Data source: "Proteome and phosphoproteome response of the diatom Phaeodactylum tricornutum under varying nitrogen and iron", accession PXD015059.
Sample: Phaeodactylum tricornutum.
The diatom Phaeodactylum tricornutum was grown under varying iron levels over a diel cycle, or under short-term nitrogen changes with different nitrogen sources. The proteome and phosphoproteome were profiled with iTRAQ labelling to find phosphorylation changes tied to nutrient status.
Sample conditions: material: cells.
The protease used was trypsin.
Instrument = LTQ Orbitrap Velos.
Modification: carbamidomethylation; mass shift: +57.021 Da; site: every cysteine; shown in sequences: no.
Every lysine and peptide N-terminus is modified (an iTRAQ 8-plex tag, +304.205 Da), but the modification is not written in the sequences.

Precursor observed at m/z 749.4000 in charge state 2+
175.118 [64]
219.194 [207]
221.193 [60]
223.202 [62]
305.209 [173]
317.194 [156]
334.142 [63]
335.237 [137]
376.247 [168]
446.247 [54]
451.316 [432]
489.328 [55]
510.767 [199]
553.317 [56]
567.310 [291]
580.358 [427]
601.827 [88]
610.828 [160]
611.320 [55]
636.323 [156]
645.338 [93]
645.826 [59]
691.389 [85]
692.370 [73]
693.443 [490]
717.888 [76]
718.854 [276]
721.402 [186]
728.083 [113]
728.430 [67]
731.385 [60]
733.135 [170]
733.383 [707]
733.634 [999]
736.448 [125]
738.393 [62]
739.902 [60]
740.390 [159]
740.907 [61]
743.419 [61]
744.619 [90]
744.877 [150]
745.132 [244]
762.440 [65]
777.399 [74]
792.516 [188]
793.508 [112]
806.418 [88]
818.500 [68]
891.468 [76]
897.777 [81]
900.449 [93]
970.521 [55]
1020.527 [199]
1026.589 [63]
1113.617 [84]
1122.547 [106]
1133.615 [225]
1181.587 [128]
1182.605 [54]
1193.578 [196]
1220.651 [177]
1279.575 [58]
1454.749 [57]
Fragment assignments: 305.21 = cleaved tag | 376.25 = b1 | 740.39 = precursor-H2O^2+ | 317.19 = y3 | 1181.59 = b8 | 1122.55 = y10 | 806.42 = b5 | 691.39 = b4 | 692.37 = y6 | 175.12 = y1 | 489.33 = b2
First choice: ALSDDFLDAAR, good
Molecular formula: C58[13C]7H104N17[15N]O22
Mass error: +5.1 ppm
Intensity explained: 13%
Bonds covered: 6 of 10
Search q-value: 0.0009
Stretches of unproven order: S3-D4, F6-D8